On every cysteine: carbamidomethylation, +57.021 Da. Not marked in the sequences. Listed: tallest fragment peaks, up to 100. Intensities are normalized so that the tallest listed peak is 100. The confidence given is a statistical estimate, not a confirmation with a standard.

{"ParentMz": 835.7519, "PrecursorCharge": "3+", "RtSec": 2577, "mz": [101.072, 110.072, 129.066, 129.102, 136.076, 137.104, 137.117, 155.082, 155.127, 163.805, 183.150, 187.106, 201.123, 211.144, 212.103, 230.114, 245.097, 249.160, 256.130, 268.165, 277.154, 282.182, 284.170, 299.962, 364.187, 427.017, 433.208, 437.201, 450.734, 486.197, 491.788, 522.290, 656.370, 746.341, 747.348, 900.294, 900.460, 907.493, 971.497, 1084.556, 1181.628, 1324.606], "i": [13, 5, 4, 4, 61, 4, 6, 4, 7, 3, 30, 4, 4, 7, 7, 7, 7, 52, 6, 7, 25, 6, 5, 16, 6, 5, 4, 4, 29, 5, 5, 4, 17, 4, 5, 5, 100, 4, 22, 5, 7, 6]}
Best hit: YLSSVSSQETQGGPLAPM[Oxidation]TGTIEK[Label:13C(6)15N(2)] [90%]
PTMs: oxidation on M18 and a heavy SILAC label on K24; Precursor error: +5.7 ppm; Cleavages seen: 8 of 23; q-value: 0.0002; Source protein: Methylcrotonoyl-CoA carboxylase subunit alpha, mitochondrial (MCCC1, Q96RQ3); Measured neutral mass: 2504.234 Da; Residues the ladder does not order: Y1-L2, S4-G13, P14-L15, P17-M18, T19-I22
Peaks accounted for: imm Q (101.07), imm Y (136.08), y1-H2O (137.12), internal-GP (155.08), y1 (155.13), internal-PL-CO (183.15), internal-SV (187.11), internal-LS (201.12), internal-PL (211.14), internal-GGP (212.10), internal-TQ (230.11), internal-PM[Oxidation] (245.10), a2 (249.16), internal-GPL (268.17), b2 (277.15), internal-PLA (282.18), y2 (284.17), b3 (364.19), b4-H2O (433.21), y8^2+ (450.73), y6 (656.37), y8 (900.46), y9-CH4SO (907.49), y9 (971.50), y11 (1181.63), b13 (1324.61)

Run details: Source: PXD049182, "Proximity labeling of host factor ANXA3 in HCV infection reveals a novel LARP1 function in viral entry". Recorded for this sample: organism: Homo sapiens; hepatitis C virus; strain: Huh7.5; material: cell lysate streptavidin pull-down; extract: biotinylated proteins, streptavidin enrichment, in-gel trypsin digest. The proteins had been digested by trypsin. Instrument: Q Exactive (fragmentation by HCD).